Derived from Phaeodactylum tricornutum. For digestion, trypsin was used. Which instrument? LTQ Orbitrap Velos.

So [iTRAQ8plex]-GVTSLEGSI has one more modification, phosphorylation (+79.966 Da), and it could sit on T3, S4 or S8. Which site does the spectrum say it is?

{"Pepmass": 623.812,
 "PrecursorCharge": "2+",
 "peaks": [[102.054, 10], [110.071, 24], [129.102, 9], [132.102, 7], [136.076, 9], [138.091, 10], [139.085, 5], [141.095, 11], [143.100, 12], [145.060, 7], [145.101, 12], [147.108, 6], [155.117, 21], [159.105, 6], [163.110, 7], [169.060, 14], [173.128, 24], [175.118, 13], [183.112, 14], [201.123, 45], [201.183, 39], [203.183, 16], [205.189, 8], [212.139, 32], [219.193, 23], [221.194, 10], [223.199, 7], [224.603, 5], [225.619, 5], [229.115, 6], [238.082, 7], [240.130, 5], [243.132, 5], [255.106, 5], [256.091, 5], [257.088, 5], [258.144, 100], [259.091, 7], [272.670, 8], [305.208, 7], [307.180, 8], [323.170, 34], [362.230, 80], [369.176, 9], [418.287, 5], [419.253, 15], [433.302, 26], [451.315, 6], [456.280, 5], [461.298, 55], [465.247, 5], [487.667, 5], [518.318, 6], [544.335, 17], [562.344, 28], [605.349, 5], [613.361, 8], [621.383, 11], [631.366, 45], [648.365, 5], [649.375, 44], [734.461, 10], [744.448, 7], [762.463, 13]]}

The site that agrees with b4 at 649.375 and b5 at 762.463 is S8 and not S4. The evidence from b3 at 562.344, b4 at 649.375 and b5 at 762.463 fits S8 and not T3. The peptide is [iTRAQ8plex]-GVTSLEGS[Phospho]I, with the modification on S8.

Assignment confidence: confident
Annotation: 102.054 [Imm-E]; 132.102 [y1]; 201.123 [y2-H3PO4]; 243.132 [LE internal]; 258.144 [y3-H3PO4]; 305.208 [cleaved tag]; 362.230 [b1]; 433.302 [a2]; 461.298 [b2]; 544.335 [b3-H2O]; 562.344 [b3]; 621.383 [a4]; 631.366 [b4-H2O]; 649.375 [b4]; 734.461 [a5]; 744.448 [b5-H2O]; 762.463 [b5]